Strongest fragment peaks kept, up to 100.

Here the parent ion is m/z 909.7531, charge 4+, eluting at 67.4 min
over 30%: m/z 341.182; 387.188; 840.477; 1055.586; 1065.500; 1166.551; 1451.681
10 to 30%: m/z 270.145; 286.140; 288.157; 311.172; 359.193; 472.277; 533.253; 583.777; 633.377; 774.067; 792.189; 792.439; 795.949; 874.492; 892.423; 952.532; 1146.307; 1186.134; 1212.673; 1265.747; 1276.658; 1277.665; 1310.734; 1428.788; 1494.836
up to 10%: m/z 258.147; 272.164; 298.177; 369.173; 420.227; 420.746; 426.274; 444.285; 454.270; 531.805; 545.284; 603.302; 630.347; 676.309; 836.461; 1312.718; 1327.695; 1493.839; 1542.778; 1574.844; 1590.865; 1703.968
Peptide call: SISALPVNPHPVPPRGPTDLPPMPVTKPIQMVPR - fairly high, 90%
PTMs: none
Elemental formula: C165H271N45O43S2
Mass error: -0.3 ppm
Explained intensity: 48%
Bonds covered: 11 of 33
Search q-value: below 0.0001
From protein: Roquin-1 (Rc3h1, Q4VGL6)
Protein's organism: Mus musculus
Neutral mass: 3634.983 Da
Fragment assignments: 630.347: y5, 840.477: y7, 420.746: y7(2+), 1265.747: y11, 633.377: y11(2+), 1493.839: y13, 1590.865: y14, 795.949: y14(2+), 1703.968: y15, 1310.734: y24(2+), 1055.586: y29(3+), 288.157: b3, 359.193: b4, 472.277: b5, 1212.673: b12, 1186.134: b23(2+), 270.145: b3-H2O, 341.182: b4-H2O, 454.270: b5-H2O, 1494.836: b29-H2O(2+), 444.285: a5, 272.164: internal ISA, 298.177: internal PVT, 311.172: internal PVN, 426.274: internal PVTK, 545.284: internal PVNPH

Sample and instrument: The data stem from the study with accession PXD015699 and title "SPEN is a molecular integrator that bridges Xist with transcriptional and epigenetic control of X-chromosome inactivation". Material from Mus musculus was analysed. Recorded for this sample: material: nuclear extract; extract: GFP-trap immunoprecipitate. Protease: trypsin. Instrument: Q Exactive HF-X; fragmentation: HCD.